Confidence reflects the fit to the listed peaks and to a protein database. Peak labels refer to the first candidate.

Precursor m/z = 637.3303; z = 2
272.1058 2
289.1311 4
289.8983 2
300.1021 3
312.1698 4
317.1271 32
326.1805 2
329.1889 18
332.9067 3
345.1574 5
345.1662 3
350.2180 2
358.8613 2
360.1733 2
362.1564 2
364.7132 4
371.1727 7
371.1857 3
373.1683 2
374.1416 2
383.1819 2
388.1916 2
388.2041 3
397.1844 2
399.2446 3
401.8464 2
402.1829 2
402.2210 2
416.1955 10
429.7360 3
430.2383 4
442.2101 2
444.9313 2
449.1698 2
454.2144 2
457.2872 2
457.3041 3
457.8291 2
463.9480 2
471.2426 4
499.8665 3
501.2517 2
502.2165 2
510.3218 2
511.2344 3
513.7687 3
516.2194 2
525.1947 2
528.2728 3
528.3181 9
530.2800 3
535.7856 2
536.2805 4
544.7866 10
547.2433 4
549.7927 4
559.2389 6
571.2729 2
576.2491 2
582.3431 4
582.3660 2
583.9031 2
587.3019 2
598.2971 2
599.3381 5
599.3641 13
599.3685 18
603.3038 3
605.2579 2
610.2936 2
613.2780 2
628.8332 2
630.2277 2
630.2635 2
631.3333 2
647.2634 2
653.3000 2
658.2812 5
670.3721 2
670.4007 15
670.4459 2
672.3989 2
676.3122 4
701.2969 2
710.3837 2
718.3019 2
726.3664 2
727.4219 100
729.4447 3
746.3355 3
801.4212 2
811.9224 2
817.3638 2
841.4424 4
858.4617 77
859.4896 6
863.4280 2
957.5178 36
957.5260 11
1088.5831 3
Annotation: {"329.1889": "y3 +PGR", "457.2872": "y4 +K", "528.3181": "y5 +A", "599.3641": "y6 +A", "670.4007": "y7 +A", "727.4219": "y8 +G", "858.4617": "y9 +M", "429.7360": "y9 2+", "957.5260": "y10 +V", "1088.5831": "y11 +M", "544.7866": "y11 2+", "317.1271": "b3 +ANM", "416.1955": "b4 +V", "547.2433": "b5 +M", "746.3355": "b8 +GAA", "817.3638": "b9 +A", "312.1698": "y3-NH3", "582.3431": "y6-NH3", "710.3837": "y8-NH3", "841.4424": "y9-NH3", "536.2805": "y11-NH3 2+", "300.1021": "b3-NH3", "658.2812": "b7-NH3", "289.1311": "a3", "388.2041": "a4", "345.1574": "internal-NMV", "362.1564": "internal-MVM", "430.2383": "y9 2+ iso1"}
Likeliest peptide: ANMVMGAAAKPGR (very high)
PTMs: none
Formula: C52H92N18O15S2
Precursor mass error: +2.3 ppm
Explained intensity: 61%
Bonds covered: 9 of 12
Source protein: Short chain dehydrogenase (CCNA_02422, A0A0H3CAL7)
Residues: 202-214

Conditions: The sample analysed here came from Caulobacter vibrioides NA1000. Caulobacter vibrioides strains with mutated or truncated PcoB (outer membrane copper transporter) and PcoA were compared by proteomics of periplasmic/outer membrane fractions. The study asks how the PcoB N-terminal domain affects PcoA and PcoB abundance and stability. Conditions of this sample: strain: NA1000; medium: PYE. The peptides come from proteins digested with trypsin. Instrument: timsTOF Pro.